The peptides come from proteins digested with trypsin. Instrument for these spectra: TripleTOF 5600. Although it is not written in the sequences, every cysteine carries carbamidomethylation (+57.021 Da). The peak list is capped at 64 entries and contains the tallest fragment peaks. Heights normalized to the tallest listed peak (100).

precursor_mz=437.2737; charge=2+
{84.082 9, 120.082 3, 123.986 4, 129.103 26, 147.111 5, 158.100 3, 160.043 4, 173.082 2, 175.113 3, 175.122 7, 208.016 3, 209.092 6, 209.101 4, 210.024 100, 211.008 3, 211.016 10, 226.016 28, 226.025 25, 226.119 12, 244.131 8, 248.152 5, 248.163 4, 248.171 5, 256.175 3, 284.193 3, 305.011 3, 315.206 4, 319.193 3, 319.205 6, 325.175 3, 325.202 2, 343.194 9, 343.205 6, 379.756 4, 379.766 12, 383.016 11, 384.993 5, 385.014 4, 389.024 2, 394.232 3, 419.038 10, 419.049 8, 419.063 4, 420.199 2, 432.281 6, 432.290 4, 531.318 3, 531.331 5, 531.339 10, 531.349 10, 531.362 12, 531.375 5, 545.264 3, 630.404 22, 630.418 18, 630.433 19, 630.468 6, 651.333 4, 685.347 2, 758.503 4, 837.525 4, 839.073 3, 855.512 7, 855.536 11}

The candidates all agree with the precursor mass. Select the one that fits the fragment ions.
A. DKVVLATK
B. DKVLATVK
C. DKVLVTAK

A; DKVVLATK.

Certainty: 99%
Fragment matches: y1 147.111; y2 248.163; y3 319.193; y4 432.281; y5 531.349; y6 630.418; y7 758.503; y7++ 379.756; b2 244.131; b3 343.194; y1-H2O 129.103; b2-H2O 226.119; a3 315.206